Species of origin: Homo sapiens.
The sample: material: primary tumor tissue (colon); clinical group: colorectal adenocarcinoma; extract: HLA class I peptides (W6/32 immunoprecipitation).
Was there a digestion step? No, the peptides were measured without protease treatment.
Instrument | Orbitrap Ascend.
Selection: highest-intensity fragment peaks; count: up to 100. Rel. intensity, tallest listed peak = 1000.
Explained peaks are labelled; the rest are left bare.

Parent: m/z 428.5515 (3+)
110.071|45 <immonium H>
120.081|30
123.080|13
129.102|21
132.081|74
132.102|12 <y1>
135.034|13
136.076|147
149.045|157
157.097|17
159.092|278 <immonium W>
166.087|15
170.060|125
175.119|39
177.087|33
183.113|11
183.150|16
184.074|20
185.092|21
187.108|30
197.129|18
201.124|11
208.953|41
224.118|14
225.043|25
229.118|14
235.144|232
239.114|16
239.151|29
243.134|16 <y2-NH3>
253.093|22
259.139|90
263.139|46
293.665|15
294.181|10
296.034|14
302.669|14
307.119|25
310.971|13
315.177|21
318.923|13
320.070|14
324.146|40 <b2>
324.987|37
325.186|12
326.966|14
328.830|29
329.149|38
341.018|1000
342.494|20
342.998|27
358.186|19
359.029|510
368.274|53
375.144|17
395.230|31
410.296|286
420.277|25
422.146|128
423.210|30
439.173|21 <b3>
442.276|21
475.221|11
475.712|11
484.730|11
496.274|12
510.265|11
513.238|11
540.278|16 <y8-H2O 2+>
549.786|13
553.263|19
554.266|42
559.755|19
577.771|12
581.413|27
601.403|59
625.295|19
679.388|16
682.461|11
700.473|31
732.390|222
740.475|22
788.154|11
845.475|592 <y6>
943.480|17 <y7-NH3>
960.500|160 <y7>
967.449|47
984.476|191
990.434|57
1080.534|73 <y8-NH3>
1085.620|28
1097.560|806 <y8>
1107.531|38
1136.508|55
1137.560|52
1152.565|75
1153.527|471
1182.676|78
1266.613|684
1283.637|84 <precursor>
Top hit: WHDSRRWQL, probability 98%
Chemical formula: C58H82N20O14
Error: +0.6 ppm
Cleavages seen: 4 of 8
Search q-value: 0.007
From protein: Nucleolar RNA helicase 2 (DDX21, Q9NR30)
Position in protein: 697-705
Observed mass: 1282.633 Da
Residues whose order the peaks leave open: S4-Q8